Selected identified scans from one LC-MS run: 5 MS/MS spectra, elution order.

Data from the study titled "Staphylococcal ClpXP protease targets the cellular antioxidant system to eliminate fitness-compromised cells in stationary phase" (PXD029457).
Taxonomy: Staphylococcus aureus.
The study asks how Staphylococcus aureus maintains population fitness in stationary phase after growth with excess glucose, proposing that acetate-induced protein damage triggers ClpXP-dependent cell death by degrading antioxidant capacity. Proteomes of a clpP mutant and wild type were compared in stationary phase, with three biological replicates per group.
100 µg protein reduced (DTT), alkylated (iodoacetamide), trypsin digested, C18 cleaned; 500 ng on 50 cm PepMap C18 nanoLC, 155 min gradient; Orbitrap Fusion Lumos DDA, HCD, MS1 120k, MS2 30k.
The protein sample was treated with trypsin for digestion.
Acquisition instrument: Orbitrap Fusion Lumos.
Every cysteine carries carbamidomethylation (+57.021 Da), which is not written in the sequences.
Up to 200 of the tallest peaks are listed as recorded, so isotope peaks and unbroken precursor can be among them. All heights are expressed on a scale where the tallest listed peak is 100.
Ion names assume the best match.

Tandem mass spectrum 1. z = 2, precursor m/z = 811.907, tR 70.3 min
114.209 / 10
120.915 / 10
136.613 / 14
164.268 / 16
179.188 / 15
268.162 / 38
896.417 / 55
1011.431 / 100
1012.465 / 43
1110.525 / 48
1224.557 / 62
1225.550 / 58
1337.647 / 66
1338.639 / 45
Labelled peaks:
y7 896.417
y8 +D 1011.431
y9 +V 1110.525
y10 +N 1224.557
y11 +L 1337.647
b3-H2O 268.162
y10 isotope 1225.550
y11 isotope 1338.639
Best hit: VSVLNVDDYENSIR
Est. probability: 0.90
Competing matches: none
Theoretical neutral mass: 1621.7948 Da
Matched intensity: 81%
Bonds covered: 5 of 13
Neutral mass: 1621.799 Da
Residues the ladder does not order: V1-V3, D8-R14

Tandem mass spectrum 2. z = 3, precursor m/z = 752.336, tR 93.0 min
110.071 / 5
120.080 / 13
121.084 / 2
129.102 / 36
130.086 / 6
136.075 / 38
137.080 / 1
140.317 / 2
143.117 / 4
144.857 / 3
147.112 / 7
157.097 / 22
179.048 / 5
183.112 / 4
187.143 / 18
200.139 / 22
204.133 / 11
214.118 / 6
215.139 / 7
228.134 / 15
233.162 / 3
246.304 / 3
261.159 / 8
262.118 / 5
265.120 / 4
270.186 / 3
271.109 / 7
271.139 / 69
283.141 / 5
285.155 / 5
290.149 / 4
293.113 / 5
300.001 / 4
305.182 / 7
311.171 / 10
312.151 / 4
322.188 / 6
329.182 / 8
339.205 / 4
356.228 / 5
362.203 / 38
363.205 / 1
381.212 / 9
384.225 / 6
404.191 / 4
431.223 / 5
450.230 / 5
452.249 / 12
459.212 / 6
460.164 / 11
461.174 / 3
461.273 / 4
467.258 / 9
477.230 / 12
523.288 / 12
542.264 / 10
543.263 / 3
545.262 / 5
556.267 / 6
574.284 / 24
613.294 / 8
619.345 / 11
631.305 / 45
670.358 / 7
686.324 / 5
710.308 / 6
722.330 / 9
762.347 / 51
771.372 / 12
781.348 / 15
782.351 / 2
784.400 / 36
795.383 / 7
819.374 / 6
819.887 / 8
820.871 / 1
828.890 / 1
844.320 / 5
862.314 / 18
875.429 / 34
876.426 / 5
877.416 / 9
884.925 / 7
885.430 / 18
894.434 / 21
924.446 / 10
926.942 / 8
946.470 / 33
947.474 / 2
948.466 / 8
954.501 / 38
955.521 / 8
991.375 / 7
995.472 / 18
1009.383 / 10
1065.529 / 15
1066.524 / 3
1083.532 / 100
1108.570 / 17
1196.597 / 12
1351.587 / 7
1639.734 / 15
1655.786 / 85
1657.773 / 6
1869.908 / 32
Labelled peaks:
y1 +K 147.112
y3 +AY 381.212
y4 +A 452.249
y5 +A 523.288
y6 +F 670.358
y7 +N 784.400
y9 +GI 954.501
b10 862.314
b11 +F 1009.383
y1-H2O 129.102
y1-NH3 130.086
y10-H2O 1065.529
b11-H2O 991.375
internal-AAA 214.118
internal-GIN 285.155
internal-FAA 290.149
internal-NFAA 404.191
immonium F 120.080
immonium Y 136.075
immonium F isotope 121.084
immonium Y isotope 137.080
y10-H2O isotope 1066.524
Best hit: TGDGGSSQGDFYEGINFAAAYK
Est. probability: 0.90
Competing matches: none
Theoretical neutral mass: 2253.9815 Da
Matched intensity: 21%
Bonds covered: 9 of 21
Neutral mass: 2253.986 Da
Residues the ladder does not order: T1-D10, Y12-E13, G14-I15, A20-Y21

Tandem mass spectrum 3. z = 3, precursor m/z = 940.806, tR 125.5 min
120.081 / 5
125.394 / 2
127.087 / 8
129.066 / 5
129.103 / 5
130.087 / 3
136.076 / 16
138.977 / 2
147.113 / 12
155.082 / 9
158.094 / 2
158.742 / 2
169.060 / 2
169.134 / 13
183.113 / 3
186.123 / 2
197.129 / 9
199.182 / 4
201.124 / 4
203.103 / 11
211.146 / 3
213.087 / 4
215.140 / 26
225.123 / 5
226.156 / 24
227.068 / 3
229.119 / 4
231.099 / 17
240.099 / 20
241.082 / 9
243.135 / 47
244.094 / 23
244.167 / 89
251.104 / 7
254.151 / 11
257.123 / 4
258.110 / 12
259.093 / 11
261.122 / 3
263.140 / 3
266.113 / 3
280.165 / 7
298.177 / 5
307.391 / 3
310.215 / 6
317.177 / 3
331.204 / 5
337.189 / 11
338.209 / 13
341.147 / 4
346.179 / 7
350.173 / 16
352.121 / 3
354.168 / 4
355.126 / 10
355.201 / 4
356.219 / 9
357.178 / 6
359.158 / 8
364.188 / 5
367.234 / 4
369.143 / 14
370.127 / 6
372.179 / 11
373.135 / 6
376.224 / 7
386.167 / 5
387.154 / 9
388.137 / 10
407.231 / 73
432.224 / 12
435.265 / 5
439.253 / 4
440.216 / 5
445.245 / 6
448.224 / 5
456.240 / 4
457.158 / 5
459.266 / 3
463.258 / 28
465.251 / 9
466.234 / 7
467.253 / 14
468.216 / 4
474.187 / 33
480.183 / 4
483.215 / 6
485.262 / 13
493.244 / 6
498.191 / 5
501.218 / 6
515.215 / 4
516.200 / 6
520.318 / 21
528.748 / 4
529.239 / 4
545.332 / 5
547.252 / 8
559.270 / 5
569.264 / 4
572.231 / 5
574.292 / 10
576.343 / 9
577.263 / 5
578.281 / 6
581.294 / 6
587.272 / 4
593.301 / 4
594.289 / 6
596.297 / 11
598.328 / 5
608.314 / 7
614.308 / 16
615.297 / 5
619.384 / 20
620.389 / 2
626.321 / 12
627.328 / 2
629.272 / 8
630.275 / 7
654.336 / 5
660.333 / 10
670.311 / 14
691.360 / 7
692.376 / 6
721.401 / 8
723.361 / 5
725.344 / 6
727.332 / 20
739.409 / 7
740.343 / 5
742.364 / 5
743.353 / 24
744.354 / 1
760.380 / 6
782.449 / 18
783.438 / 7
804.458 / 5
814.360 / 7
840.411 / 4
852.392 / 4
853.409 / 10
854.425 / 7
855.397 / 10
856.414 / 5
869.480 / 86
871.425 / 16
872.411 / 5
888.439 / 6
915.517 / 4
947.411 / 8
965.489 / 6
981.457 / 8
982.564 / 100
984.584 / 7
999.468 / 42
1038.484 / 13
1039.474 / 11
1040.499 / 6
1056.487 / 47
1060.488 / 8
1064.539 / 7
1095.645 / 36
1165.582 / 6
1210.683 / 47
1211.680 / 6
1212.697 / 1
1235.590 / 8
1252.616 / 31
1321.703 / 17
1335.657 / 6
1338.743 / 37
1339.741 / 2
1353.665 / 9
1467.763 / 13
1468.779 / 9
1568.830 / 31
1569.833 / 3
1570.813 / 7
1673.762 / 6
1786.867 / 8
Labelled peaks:
y1 +K 147.113
y2 +P 244.167
y3 +Y 407.231
y4 +L 520.318
y5 +V 619.384
y6 +Y 782.449
y7 +S 869.480
y8 +I 982.564
y9 +I 1095.645
y10 +D 1210.683
y11 +Q 1338.743
y12 +E 1467.763
y13 +T 1568.830
b2 +EL 243.135
b3 +L 356.219
b4 +E 485.262
b5 +E 614.308
b6 +E 743.353
b8 +QQ 999.468
b9 +G 1056.487
b11 +PV 1252.616
b12 +T 1353.665
y1-H2O 129.103
y1-NH3 130.087
y2-H2O 226.156
y11-NH3 1321.703
b2-H2O 225.123
b3-H2O 338.209
b4-H2O 467.253
b5-H2O 596.297
b6-H2O 725.344
b7-H2O 853.409
b8-H2O 981.457
b9-H2O 1038.484
b9-NH3 1039.474
b11-NH3 1235.590
b12-H2O 1335.657
a2 215.140
internal-GP-CO 127.087
internal-GP 155.082
internal-PV-CO 169.134
internal-VT-H2O 183.113
internal-PV 197.129
internal-VT 201.124
internal-TE-CO 203.103
internal-TE-H2O 213.087
internal-DI 229.119
internal-TE 231.099
internal-EQ-H2O 240.099
internal-EE-H2O 241.082
internal-QD 244.094
internal-SY 251.104
internal-GPV 254.151
internal-EQ 258.110
internal-EE 259.093
internal-YV 263.140
internal-PVT-H2O 280.165
internal-PVT 298.177
internal-TEQ-H2O 341.147
internal-ISY-H2O 346.179
internal-SYV 350.173
internal-LEE-H2O 354.168
internal-EQD-H2O 355.126
internal-GPVT 355.201
internal-QDI 357.178
internal-TEQ 359.158
internal-ISY 364.188
internal-EEQ-H2O 369.143
internal-EEE-H2O 370.127
internal-LEE 372.179
internal-EQD 373.135
internal-YVL 376.224
internal-EQQ 386.167
internal-EEQ 387.154
internal-EEE 388.137
internal-ISYV 463.258
internal-TEQD 474.187
internal-LEEE 501.218
internal-EEQQ 515.215
internal-EEEQ 516.200
internal-PVTEQD 670.311
immonium Y 136.076
y5 isotope 620.389
b6 isotope 744.354
y10 isotope 1211.680
y11 isotope 1339.741
y12 isotope 1468.779
y13 isotope 1569.833
Best hit: ELLEEEQQGPVTEQDIISYVLYPK
Est. probability: 0.90
Competing matches: none
Theoretical neutral mass: 2819.4117 Da
Matched intensity: 73%
Bonds covered: 20 of 23
Neutral mass: 2819.396 Da
Residues the ladder does not order: E1-L2, P10-V11

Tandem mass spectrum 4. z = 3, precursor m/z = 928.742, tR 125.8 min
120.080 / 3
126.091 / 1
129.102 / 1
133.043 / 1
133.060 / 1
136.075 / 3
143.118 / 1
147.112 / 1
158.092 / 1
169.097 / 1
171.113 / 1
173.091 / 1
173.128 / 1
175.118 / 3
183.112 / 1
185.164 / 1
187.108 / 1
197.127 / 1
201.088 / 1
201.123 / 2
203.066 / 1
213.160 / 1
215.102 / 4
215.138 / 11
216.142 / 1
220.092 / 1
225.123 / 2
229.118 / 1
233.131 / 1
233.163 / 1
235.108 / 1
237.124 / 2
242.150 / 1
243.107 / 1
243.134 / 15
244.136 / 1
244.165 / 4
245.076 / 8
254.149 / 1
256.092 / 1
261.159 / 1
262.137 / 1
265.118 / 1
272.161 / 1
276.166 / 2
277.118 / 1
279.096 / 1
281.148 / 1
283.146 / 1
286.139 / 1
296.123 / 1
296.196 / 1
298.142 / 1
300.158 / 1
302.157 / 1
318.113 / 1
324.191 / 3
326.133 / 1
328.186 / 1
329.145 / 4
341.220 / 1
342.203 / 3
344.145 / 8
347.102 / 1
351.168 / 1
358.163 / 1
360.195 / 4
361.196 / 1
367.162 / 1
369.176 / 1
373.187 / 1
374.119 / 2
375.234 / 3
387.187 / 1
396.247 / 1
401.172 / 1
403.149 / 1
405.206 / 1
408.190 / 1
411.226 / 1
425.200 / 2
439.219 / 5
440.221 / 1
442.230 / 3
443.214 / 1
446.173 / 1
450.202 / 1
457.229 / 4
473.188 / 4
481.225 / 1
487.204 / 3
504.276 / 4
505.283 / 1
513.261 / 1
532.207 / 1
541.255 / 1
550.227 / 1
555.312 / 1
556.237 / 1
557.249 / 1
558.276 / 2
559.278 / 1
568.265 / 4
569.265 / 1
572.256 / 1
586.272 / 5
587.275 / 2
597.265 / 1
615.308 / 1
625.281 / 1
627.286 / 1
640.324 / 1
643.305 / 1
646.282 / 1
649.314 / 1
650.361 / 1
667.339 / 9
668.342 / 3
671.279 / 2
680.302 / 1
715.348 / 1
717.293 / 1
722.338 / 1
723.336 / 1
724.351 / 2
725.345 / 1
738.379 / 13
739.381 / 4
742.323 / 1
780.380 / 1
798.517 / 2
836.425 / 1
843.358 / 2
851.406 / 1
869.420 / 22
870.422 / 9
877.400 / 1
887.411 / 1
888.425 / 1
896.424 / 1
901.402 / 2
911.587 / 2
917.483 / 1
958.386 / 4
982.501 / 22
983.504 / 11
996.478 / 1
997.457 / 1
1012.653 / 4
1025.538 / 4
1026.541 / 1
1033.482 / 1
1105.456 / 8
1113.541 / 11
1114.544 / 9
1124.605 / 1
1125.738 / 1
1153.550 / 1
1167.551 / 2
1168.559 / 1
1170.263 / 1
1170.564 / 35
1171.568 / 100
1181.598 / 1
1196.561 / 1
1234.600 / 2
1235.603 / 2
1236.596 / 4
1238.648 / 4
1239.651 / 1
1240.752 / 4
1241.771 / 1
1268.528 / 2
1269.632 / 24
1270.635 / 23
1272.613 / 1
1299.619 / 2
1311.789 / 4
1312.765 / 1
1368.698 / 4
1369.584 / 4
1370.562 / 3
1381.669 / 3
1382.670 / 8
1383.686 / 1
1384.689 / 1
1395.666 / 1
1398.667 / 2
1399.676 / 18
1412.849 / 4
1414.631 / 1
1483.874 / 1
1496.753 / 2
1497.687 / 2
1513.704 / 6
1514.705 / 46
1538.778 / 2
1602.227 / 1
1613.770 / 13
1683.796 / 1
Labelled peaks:
y1 +K 147.112
y2 +D 262.137
y3 +Y 425.200
y4 +M 556.237
y5 +D 671.279
y6 +A 742.323
y7 +T 843.358
y8 +D 958.386
y9 +F 1105.456
y10 +Y 1268.528
y11 +T 1369.584
b2 +AE 201.088
b3 +Q 329.145
b4 +I 442.230
b5 +I 555.312
b8 +DCA 901.402
b13 1414.631
y1-H2O 129.102
b14-H2O 1497.687
a2 173.091
immonium F 120.080
immonium C(cam) 133.043
immonium Y 136.075
Best hit: AEQIIDCAVEN[+0.9840]GITYFDTADMYDK selected as M+1
Est. probability: 0.90
Competing matches: none
Theoretical neutral mass: 2782.1990 Da
Matched intensity: 7%
Bonds covered: 16 of 23
Neutral mass: 2783.204 Da (M+1 peak)
Residues the ladder does not order: A1-E2, D6-A8, V9-I13

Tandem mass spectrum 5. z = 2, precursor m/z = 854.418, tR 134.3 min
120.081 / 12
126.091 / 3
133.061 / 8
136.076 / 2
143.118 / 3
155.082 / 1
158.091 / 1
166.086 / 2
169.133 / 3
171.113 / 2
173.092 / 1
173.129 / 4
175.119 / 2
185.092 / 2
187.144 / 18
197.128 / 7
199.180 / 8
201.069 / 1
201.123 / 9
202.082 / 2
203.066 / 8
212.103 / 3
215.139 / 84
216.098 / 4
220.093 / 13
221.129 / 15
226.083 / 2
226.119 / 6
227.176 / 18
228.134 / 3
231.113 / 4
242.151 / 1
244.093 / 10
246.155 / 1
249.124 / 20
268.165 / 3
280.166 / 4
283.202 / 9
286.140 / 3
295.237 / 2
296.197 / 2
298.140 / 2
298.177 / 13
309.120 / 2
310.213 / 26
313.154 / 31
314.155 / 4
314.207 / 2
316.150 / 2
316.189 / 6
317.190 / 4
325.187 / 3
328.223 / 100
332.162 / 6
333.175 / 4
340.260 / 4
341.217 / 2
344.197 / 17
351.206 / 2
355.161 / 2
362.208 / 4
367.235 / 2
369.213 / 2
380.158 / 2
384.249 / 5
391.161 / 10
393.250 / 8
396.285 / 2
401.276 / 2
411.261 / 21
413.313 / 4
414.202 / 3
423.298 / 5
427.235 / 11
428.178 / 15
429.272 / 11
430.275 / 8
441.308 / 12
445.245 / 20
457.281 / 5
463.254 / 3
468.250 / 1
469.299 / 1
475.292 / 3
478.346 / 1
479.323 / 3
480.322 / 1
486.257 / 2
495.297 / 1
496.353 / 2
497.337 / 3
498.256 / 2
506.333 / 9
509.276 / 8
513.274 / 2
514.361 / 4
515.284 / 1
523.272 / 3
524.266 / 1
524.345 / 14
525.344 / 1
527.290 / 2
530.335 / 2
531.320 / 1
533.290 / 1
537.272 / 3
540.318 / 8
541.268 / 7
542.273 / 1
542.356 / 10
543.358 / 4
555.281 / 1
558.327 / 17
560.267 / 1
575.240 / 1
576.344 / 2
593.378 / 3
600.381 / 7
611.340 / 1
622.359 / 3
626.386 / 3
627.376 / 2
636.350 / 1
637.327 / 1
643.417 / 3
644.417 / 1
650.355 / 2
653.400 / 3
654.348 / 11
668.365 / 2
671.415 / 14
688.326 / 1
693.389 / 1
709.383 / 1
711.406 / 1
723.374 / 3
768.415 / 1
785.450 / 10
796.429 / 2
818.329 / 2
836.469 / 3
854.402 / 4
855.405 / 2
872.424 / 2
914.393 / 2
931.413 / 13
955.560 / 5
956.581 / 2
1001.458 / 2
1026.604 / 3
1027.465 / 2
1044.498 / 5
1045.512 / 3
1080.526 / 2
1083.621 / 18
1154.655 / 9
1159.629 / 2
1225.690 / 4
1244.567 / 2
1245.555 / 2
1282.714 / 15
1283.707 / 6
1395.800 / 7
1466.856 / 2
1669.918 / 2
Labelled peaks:
y1 +N 133.061
y2 +S 220.093
y3 +L 333.175
y5 +SI 533.290
b2 +NE 244.093
b3 +F 391.161
b7 818.329
b8 +I 931.413
b9 +L 1044.498
y2-H2O 202.082
y2-NH3 203.066
y3-NH3 316.150
y5-H2O 515.284
b2-H2O 226.083
b8-NH3 914.393
b9-NH3 1027.465
b11-H2O 1244.567
b11-NH3 1245.555
a2 216.098
immonium F 120.081
Best hit: NEFPQSDILMSILSN
Est. probability: 0.90
Competing matches: none
Theoretical neutral mass: 1706.8185 Da
Matched intensity: 10%
Bonds covered: 9 of 14
Neutral mass: 1706.821 Da
Residues the ladder does not order: N1-E2, P4-D7, S11-I12